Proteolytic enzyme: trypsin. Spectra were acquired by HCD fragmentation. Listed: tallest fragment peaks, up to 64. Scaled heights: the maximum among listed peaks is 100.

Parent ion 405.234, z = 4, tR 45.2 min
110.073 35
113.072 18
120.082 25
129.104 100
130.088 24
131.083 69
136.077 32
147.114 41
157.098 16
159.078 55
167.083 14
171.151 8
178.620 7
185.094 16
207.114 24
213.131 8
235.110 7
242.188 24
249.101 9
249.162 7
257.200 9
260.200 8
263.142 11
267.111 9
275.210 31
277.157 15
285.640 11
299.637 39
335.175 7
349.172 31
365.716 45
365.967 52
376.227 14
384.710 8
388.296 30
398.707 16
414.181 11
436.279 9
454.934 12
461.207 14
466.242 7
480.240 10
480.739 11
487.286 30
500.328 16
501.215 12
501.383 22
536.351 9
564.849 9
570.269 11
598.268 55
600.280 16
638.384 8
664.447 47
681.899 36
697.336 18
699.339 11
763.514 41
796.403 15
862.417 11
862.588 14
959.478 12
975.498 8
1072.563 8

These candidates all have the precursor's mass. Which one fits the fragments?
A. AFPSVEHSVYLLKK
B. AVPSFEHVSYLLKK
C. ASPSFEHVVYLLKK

It's C: ASPSFEHVVYLLKK. Matched b and y ion counts: 6 for A, 5 for B and 14 for C.

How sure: 0.99
Ions assigned:
mz,ion
110.073,imm(H)
120.082,imm(F)
129.104,y1-H2O
130.088,y1-NH3
131.083,a2
136.077,imm(Y)
147.114,y1
157.098,internal-SP-CO
159.078,b2
167.083,internal-SP-H2O
185.094,internal-SP
207.114,internal-SF-CO
235.110,internal-SF
242.188,internal-LK
249.101,internal-EH-H2O
249.162,internal-YL-CO
257.200,y2-H2O
263.142,internal-VY
267.111,internal-EH
275.210,y2
277.157,internal-YL
365.716,y12++++
365.967,y12++++ 13C
376.227,internal-VYL
388.296,y3
414.181,internal-FEH
454.934,y11+++
461.207,internal-PSFE
487.286,y12+++
500.328,y8++
501.215,internal-SFEH
501.383,y4
564.849,y9++
598.268,internal-PSFEH
638.384,y10++
664.447,y5
681.899,y11++
697.336,internal-PSFEHV
763.514,y6
862.588,y7